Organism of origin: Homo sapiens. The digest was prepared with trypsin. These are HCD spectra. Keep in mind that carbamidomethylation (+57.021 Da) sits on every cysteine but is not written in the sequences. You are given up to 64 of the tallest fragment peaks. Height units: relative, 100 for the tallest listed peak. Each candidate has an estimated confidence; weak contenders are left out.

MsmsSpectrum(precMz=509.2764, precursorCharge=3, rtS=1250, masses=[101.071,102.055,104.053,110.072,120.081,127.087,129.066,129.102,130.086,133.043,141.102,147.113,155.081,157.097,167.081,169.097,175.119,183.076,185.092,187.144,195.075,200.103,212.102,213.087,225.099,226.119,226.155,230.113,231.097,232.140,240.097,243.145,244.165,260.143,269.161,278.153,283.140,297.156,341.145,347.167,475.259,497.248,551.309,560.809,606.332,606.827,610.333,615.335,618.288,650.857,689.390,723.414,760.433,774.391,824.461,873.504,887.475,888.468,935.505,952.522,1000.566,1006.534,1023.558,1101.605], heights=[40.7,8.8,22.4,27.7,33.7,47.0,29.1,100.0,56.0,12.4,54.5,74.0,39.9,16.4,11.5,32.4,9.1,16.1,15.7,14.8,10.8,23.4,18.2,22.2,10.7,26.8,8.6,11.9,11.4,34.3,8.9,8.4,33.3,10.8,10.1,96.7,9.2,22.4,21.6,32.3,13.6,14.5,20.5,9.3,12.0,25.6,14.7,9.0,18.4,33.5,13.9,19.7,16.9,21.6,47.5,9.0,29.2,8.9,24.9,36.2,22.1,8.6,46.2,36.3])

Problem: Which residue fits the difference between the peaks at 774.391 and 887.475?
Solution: The two peaks differ by 113.084; this matches leucine or isoleucine (L/I), residue mass 113.084.

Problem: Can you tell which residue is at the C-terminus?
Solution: Lysine, i.e. K.

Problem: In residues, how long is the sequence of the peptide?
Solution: 14 amino acid residues.

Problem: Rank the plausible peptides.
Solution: AGPAQTLIRPQDMK
Chance of being right: 99%

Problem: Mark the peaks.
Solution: {"147.113": "y1", "278.153": "y2", "618.288": "y5", "774.391": "y6", "887.475": "y7", "1000.566": "y8", "1101.605": "y9", "551.309": "y9^2+", "615.335": "y10^2+", "650.857": "y11^2+", "129.066": "b2", "226.119": "b3", "297.156": "b4", "129.102": "y1-18", "130.086": "y1-17", "260.143": "y2-18", "606.332": "y10-18^2+", "606.827": "y10-17^2+", "101.071": "a2", "269.161": "a4", "341.145": "PQD internal", "497.248": "RPQD internal", "104.053": "immonium M"}